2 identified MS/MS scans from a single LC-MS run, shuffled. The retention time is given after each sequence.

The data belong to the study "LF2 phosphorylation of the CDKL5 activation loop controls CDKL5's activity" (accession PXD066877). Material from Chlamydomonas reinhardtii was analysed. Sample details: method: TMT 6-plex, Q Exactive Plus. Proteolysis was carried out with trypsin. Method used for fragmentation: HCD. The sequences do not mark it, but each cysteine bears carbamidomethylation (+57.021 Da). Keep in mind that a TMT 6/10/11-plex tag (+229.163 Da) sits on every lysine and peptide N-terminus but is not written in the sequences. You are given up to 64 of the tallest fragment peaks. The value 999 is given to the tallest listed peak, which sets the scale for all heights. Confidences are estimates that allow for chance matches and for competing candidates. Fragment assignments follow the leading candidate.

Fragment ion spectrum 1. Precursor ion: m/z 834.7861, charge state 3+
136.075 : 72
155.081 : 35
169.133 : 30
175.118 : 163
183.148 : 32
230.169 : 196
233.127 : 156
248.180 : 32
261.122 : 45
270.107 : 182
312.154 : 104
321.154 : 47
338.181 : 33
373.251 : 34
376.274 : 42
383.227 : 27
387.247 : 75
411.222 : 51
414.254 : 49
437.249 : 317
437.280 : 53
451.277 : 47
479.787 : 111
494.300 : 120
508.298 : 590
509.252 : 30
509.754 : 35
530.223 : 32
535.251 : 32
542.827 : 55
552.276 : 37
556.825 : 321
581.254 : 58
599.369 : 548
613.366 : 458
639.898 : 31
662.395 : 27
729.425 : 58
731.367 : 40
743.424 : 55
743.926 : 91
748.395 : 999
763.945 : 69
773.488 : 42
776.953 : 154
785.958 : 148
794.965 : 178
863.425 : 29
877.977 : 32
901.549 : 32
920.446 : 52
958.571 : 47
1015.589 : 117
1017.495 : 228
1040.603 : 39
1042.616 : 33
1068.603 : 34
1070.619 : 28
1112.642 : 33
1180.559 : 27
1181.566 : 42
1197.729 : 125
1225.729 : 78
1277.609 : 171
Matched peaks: imm(Y) at 136.075 | GP internal at 155.081 | y1 at 175.118 | tag ion at 230.169 | PY-CO internal at 233.127 | PY internal at 261.122 | PGD internal at 270.107 | DPV internal at 312.154 | y2-NH3 at 321.154 | y2 at 338.181 | b3^2 at 387.247 | PVDV internal at 411.222 | y3 at 437.249 | b4^2 at 451.277 | b5^2 at 479.787 | b6^2 at 508.298 | y9^2 at 509.252 | y9^2 iso1 at 509.754 | PYPGD internal at 530.223 | y4-NH3 at 535.251 | y4 at 552.276 | b7^2 at 556.825 | PGDPVD internal at 581.254 | b8^2 at 613.366 | y6-NH3 at 731.367 | b10^2 at 743.424 | b10^2 iso1 at 743.926 | y6 at 748.395 | b3 at 773.488 | y7 at 863.425 | b13^2 at 877.977 | b4 at 901.549 | y8 at 920.446 | b5 at 958.571 | b6 at 1015.589 | y9 at 1017.495 | b7 at 1112.642 | y10 at 1180.559 | a8 at 1197.729 | b8 at 1225.729 | y11 at 1277.609
Match: GKEQGGPLPYPGDPVDVYR
ID confidence: 99%
Recorded at 182.5 min

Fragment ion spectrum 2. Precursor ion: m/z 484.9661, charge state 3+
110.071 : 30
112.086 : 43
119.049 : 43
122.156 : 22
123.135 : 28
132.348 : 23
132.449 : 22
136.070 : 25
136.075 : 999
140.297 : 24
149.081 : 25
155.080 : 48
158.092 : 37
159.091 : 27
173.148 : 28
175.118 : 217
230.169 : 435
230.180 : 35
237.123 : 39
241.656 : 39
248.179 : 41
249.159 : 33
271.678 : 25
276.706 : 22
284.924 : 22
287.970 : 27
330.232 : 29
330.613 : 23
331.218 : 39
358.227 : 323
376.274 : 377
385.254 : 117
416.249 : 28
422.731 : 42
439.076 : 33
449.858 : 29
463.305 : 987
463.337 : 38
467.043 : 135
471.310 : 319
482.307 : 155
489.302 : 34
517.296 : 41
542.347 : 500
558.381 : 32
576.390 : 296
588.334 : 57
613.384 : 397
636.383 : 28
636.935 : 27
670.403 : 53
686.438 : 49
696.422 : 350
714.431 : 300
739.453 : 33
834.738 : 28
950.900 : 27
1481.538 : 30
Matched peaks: imm(Y) at 136.075 | tag ion at 230.169 | a1 at 330.232 | b1 at 358.227 | y1 at 376.274 | y2 at 463.305 | b2 at 471.310 | b3 at 542.347 | y3-H2O at 558.381 | y3 at 576.390 | b4 at 613.384 | a5 at 686.438 | b5-H2O at 696.422 | b5 at 714.431 | y4 at 739.453
Match: QLAATYLSK
ID confidence: 99%
Recorded at 173.4 min